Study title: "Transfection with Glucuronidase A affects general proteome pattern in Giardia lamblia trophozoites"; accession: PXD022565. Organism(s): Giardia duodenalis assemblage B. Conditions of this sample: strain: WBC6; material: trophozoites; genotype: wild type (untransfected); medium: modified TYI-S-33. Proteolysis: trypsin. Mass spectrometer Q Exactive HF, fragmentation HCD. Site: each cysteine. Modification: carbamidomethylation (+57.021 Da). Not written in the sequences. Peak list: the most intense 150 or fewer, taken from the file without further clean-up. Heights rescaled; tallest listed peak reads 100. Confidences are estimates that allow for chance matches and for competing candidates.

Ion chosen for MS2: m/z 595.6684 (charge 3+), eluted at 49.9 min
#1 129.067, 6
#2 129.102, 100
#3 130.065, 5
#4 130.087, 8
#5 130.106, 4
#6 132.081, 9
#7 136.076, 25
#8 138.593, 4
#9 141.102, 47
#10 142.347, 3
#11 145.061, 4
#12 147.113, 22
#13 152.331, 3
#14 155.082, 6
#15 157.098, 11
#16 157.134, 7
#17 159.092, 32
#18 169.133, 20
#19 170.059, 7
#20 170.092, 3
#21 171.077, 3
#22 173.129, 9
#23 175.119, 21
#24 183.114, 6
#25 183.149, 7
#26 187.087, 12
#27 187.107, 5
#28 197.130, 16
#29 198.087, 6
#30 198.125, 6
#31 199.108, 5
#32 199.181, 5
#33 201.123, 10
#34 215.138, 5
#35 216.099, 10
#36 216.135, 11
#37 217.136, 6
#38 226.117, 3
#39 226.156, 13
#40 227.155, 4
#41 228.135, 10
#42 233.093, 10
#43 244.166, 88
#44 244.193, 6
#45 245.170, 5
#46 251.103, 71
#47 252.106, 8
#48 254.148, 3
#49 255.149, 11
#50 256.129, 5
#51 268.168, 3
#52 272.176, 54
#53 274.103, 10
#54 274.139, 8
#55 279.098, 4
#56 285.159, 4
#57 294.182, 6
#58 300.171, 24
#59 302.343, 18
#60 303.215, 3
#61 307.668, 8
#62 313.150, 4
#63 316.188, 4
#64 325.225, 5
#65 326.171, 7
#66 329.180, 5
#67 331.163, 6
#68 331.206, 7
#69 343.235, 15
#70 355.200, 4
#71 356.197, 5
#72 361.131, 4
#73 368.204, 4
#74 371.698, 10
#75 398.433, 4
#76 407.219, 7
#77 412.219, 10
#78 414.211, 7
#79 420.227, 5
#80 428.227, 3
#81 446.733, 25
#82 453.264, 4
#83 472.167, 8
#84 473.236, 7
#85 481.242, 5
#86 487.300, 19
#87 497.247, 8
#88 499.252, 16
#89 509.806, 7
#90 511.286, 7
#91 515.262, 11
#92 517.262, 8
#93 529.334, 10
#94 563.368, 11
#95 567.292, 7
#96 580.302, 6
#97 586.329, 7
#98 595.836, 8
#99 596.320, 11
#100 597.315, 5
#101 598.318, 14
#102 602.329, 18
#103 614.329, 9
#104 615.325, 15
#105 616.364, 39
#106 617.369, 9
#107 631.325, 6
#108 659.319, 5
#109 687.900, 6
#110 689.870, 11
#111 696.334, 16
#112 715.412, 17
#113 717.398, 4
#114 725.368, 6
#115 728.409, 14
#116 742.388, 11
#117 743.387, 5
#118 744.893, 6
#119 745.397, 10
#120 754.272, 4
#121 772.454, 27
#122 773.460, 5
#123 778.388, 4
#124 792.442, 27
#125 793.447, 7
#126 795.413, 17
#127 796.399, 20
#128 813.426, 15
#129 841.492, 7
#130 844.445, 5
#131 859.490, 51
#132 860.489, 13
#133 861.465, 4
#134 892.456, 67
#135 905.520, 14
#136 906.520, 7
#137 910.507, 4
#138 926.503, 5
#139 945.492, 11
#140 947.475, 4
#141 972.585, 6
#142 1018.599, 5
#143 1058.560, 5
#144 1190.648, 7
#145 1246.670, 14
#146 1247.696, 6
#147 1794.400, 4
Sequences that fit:
#1 WLNTVQALSGVSSVVPK (99%)
Elemental formula: C81H133N21O24; Precursor error: +0.1 ppm; Bond coverage: 13 of 16; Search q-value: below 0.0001; Order taken from the database: W1-L2, G10-V11, S13-V14
Fragment matches:
| m/z | ion |
|---|---|
| 147.113 | y_1 |
| 244.166 | y_2 |
| 343.235 | y_3 |
| 529.334 | y_5 |
| 616.364 | y_6 |
| 772.454 | y_8 |
| 859.490 | y_9 |
| 972.585 | y_10 |
| 586.329 | y_12++ |
| 300.171 | b_2 |
| 414.211 | b_3 |
| 515.262 | b_4 |
| 614.329 | b_5 |
| 742.388 | b_6 |
| 813.426 | b_7 |
| 926.503 | b_8 |
| 129.102 | y_1-H2O |
| 130.087 | y_1-NH3 |
| 226.156 | y_2-H2O |
| 325.225 | y_3-H2O |
| 497.247 | b_4-H2O |
| 725.368 | b_6-NH3 |
| 795.413 | b_7-H2O |
| 796.399 | b_7-NH3 |
| 272.176 | a_2 |
| 256.129 | internal VSS-H2O |
| 274.139 | internal VSS |
| 329.180 | internal LNT |
| 331.163 | internal SGVS |
| 159.092 | immonium W |
| 130.106 | y_1-H2O M+1 |
| 245.170 | y_2 M+1 |
| 617.369 | y_6 M+1 |
| 743.387 | b_6 M+1 |
| 773.460 | y_8 M+1 |
| 860.489 | y_9 M+1 |
Likely interfering peptide: DYQSTGDLINDFLKR/3 at m/z 595.63, with y_1 175.119, b_2 279.098, y_2 303.215, y_4 563.368, y_7 905.520, y_8 1018.599, y_10 1190.648